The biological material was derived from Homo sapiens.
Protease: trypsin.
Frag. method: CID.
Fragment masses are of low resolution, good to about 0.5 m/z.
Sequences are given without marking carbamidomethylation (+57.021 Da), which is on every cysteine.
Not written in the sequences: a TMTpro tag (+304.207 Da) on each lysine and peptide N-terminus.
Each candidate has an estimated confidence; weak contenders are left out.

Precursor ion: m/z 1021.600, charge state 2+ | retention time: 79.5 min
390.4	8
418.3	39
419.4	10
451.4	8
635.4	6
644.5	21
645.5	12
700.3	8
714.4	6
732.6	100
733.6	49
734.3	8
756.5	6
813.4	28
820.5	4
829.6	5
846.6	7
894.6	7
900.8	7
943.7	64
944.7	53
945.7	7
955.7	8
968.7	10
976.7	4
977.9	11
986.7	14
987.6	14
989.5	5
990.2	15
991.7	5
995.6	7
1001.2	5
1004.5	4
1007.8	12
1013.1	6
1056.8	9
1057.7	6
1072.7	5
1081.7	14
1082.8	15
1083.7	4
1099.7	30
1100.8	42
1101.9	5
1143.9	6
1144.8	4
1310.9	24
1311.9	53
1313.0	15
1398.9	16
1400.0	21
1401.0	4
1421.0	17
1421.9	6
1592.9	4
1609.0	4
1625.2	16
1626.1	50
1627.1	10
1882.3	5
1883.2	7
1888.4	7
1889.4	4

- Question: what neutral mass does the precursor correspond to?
  Applying (m/z − 1.00728) × 2 yields 2041.185 Da.

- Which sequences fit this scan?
  LPEPSASLPNPPSK
Estimated confidence: secure

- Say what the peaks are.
  y1 = 451.4, y3 = 635.4, y4 = 732.6, y5 = 846.6, y6 = 943.7, y7 = 1056.8, y8 = 1143.9, y11 = 1398.9, y11 2+ = 700.3, y13 = 1625.2, y13 2+ = 813.4, b1 = 418.3, b3 = 644.5, b7 = 986.7, b8 = 1099.7, b10 = 1310.9, y5-NH3 = 829.6, b7-H2O = 968.7, b8-H2O = 1081.7, a1 = 390.4, b1 isotope = 419.4, y4 isotope = 733.6, y7 isotope = 1057.7, y8 isotope = 1144.8

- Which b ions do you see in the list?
  b1, b3, b7, b8 and b10.

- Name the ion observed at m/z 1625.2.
  For m/z 1625.2, the assignment is y13: the last 13 residues (PEPSASLPNPPSK), charge 1+.